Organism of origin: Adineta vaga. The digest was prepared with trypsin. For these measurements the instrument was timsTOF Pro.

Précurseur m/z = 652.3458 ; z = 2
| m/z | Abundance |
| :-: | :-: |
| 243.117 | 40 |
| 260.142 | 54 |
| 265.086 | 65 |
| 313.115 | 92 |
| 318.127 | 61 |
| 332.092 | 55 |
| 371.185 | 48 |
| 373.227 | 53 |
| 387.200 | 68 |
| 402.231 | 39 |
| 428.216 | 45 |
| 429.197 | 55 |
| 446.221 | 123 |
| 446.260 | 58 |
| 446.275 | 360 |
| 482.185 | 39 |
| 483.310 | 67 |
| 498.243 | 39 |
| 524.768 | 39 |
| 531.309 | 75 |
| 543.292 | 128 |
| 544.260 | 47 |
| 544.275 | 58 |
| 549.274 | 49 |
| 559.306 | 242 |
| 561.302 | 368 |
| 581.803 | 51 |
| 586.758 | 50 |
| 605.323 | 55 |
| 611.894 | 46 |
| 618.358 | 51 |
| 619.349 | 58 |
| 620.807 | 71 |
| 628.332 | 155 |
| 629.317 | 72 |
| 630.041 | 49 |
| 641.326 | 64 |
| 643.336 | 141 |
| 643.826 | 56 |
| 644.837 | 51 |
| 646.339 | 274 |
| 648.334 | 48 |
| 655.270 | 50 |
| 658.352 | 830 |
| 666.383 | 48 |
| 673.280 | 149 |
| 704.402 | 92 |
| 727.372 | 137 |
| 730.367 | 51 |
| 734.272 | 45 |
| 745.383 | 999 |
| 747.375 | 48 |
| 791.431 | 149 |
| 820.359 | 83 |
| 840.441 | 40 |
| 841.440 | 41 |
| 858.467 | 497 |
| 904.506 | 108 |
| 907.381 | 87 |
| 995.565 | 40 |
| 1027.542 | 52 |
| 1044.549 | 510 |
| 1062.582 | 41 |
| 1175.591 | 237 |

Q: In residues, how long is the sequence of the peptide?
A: Residues: 11.

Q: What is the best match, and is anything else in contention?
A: KMWLSPN[+0.9840]GTIR (0.98)

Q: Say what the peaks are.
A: 243.117 is b2-NH3 | 260.142 is b2 | 318.127 is internal-MW | 387.200 is internal-WLS | 428.216 is b3-H2O | 429.197 is b3-NH3 | 446.221 is b3 | 446.275 is y4 | 531.309 is a4 | 543.292 is y5-H2O | 544.275 is y5-NH3 | 559.306 is b4 | 561.302 is y5 | 628.332 is b5-H2O | 629.317 is b5-NH3 | 641.326 is y6-NH3 | 643.336 is p-H2O²⁺ | 643.826 is p-NH3²⁺ | 646.339 is b5 | 658.352 is y6 | 727.372 is y7-H2O | 745.383 is y7 | 841.440 is y8-NH3 | 858.467 is y8 | 1044.549 is y9 | 1175.591 is y10

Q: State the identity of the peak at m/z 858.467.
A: You are looking at y8 at m/z 858.467, which corresponds to the last 8 residues (LSPNGTIR), charge 1+.

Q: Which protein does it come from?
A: Isocitrate dehydrogenase [NADP] (EDS130_LOCUS6516, A0A813VCA3, Adineta ricciae), residues 136 to 146 (other genes whose proteins hold it: 12).

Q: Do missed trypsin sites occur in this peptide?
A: 1 altogether: after K1.

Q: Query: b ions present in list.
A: b2, b3, b4 and b5.